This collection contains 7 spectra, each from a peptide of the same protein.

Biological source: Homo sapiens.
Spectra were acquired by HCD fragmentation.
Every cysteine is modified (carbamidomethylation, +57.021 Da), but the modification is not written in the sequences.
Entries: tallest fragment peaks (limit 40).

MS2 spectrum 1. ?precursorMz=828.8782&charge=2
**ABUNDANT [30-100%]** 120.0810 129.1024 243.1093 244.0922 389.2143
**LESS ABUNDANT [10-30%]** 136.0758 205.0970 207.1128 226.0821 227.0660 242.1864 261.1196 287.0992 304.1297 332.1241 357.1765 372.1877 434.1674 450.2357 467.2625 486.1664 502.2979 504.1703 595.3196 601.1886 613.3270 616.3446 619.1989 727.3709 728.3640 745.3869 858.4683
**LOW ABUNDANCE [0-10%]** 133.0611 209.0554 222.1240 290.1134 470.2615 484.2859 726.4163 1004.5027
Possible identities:
1. DSFGNDYIENLKQN (confidence 0.99)
Matched peaks: y1 at 133.0611; y2 at 261.1196; y3 at 389.2143; y4 at 502.2979; y5 at 616.3446; y6 at 745.3869; y7 at 858.4683; y2-18 at 243.1093; y2-17 at 244.0922; y3-17 at 372.1877; y4-18 at 484.2859; y6-18 at 727.3709; y6-17 at 728.3640; y8-17 at 1004.5027; b3-18 at 332.1241; b5-17 at 504.1703; b6-17 at 619.1989; FG internal at 205.0970; LK internal at 242.1864; GND internal at 287.0992; IEN internal at 357.1765; FGND internal at 434.1674; IENL internal at 470.2615; F immonium at 120.0810; Y immonium at 136.0758

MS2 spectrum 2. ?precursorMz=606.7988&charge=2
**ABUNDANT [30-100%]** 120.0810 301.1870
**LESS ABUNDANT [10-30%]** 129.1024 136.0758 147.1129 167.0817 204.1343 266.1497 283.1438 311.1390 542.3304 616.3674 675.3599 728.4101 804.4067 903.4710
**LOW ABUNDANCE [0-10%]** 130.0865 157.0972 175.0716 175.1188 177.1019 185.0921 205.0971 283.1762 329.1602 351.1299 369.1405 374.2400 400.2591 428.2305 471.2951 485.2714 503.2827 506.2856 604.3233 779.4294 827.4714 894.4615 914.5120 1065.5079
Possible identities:
1. FGNDYIENLK (confidence 0.99)
Matched peaks: y1 at 147.1129; y3 at 374.2400; y4 at 503.2827; y5 at 616.3674; y6 at 779.4294; y7 at 894.4615; b2 at 205.0971; y1-18 at 129.1024; y1-17 at 130.0865; y4-18 at 485.2714; a2 at 177.1019; F immonium at 120.0810; Y immonium at 136.0758

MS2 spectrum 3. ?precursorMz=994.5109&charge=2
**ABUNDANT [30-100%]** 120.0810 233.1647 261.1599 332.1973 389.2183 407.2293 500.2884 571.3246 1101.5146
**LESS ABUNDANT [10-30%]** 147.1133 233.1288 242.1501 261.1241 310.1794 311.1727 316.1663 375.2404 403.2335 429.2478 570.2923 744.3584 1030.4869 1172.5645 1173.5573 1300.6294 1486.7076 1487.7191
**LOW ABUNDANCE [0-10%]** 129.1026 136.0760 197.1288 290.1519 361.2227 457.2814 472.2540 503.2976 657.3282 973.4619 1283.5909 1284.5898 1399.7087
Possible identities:
1. FIAAVSVQAAGTQSSYPYK (confidence 0.99)
Matched peaks: y1 at 147.1133; y2 at 310.1794; y3 at 407.2293; y4 at 570.2923; y5 at 657.3282; y6 at 744.3584; y8 at 973.4619; y9 at 1030.4869; y10 at 1101.5146; y11 at 1172.5645; y12 at 1300.6294; y13 at 1399.7087; y14 at 1486.7076; b2 at 261.1599; b3 at 332.1973; b4 at 403.2335; y1-18 at 129.1026; y3-18 at 389.2183; y12-17 at 1283.5909; b6-18 at 571.3246; a2 at 233.1647; a4 at 375.2404; YP-28 internal at 233.1288; AAV internal at 242.1501; YP internal at 261.1241; F immonium at 120.0810; Y immonium at 136.0760; y12-17 iso1 at 1284.5898; y14 iso1 at 1487.7191

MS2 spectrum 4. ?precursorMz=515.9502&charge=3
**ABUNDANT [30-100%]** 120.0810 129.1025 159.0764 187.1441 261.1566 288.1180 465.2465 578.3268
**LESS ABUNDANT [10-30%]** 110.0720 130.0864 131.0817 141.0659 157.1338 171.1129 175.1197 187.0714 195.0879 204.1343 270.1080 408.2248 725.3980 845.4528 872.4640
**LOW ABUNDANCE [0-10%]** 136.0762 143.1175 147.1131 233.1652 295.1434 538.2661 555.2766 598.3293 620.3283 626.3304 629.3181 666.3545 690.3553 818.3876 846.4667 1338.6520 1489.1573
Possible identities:
1. TIHGHKFFIGFGGK (confidence 0.99)
Matched peaks: y1 at 147.1131; y2 at 204.1343; y3 at 261.1566; y3(2+) at 131.0817; y4 at 408.2248; y5 at 465.2465; y6 at 578.3268; y7 at 725.3980; y8 at 872.4640; y12(2+) at 666.3545; y1-18 at 129.1025; y1-17 at 130.0864; a2 at 187.1441; IG-28 internal at 143.1175; IG internal at 171.1129; HG internal at 195.0879; FF internal at 295.1434; H immonium at 110.0720; F immonium at 120.0810

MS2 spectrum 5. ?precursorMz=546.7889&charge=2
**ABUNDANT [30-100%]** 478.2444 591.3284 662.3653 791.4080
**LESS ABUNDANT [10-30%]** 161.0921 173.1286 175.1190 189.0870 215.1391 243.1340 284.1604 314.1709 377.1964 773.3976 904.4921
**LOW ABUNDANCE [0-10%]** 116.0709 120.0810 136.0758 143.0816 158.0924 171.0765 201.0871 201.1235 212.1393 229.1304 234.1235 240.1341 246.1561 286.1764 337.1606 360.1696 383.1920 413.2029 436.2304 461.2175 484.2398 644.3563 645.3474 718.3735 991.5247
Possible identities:
1. TSLEALTMAR (confidence 0.99)
Matched peaks: y1 at 175.1190; y2 at 246.1561; y3 at 377.1964; y4 at 478.2444; y5 at 591.3284; y6 at 662.3653; y7 at 791.4080; y8 at 904.4921; y9 at 991.5247; b2 at 189.0870; y1-17 at 158.0924; y2-17 at 229.1304; y3-17 at 360.1696; y4-17 at 461.2175; y6-18 at 644.3563; y7-18 at 773.3976; b2-18 at 171.0765; b3-18 at 284.1604; b4-18 at 413.2029; b5-18 at 484.2398; a2 at 161.0921; SL-28 internal at 173.1286; EA internal at 201.0871; SL internal at 201.1235; LT internal at 215.1391; LE internal at 243.1340; ALT internal at 286.1764; LEA internal at 314.1709

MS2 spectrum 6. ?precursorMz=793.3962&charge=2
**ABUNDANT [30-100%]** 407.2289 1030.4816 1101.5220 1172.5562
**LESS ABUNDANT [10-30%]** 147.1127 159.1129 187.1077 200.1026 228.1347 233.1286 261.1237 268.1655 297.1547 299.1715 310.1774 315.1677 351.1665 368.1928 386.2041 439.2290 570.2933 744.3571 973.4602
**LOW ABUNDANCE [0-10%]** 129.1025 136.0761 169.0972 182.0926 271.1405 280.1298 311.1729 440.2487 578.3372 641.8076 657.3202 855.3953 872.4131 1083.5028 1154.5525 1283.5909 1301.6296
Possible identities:
1. VSVQAAGTQSSYPYK (confidence 0.99)
Matched peaks: y1 at 147.1127; y2 at 310.1774; y3 at 407.2289; y4 at 570.2933; y5 at 657.3202; y6 at 744.3571; y7 at 872.4131; y8 at 973.4602; y9 at 1030.4816; y10 at 1101.5220; y11 at 1172.5562; b2 at 187.1077; y1-18 at 129.1025; y7-17 at 855.3953; y10-18 at 1083.5028; y11-18 at 1154.5525; y12-17 at 1283.5909; y12-18(2+) at 641.8076; b2-18 at 169.0972; b3-18 at 268.1655; a2 at 159.1129; QA internal at 200.1026; VQ internal at 228.1347; YP-28 internal at 233.1286; YP internal at 261.1237; QAA internal at 271.1405; SVQ-18 internal at 297.1547; VQA internal at 299.1715; SVQ internal at 315.1677; SVQA internal at 386.2041; Y immonium at 136.0761

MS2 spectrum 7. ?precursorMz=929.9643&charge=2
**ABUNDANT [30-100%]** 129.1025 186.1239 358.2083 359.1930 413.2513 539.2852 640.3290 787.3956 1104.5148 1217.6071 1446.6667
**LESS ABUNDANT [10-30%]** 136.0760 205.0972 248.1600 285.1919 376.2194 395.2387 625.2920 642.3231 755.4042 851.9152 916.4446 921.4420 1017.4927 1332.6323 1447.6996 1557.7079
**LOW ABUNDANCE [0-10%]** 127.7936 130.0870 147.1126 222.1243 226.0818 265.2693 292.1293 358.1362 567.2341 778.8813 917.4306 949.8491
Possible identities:
1. [Carbamyl]-LKQNDISTEFTYQTK (confidence 0.99)
Matched peaks: y1 at 147.1126; y2 at 248.1600; y3 at 376.2194; y4 at 539.2852; y5 at 640.3290; y6 at 787.3956; y7 at 916.4446; y8 at 1017.4927; y9 at 1104.5148; y10 at 1217.6071; y11 at 1332.6323; y12 at 1446.6667; y14(2+) at 851.9152; b2 at 285.1919; b3 at 413.2513; b5 at 642.3231; b6 at 755.4042; y1-17 at 130.0870; y3-18 at 358.2083; y3-17 at 359.1930; y13-17 at 1557.7079; b3-18 at 395.2387; b5-17 at 625.2920; a1 at 129.1025; parent-17(2+) at 921.4420; YQ internal at 292.1293; QND internal at 358.1362; Y immonium at 136.0760

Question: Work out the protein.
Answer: Ribokinase (RBKS, Q9H477).

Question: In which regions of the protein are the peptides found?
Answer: TIHGHKFFIGFGGK (41-54), DSFGNDYIENLKQN (78-91), FGNDYIENLK (80-89), LKQNDISTEFTYQTK (88-102), TSLEALTMAR (159-168), FIAAVSVQAAGTQSSYPYK (296-314), VSVQAAGTQSSYPYK (300-314).

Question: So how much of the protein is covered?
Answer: 68 of 322 amino acid residues (21%).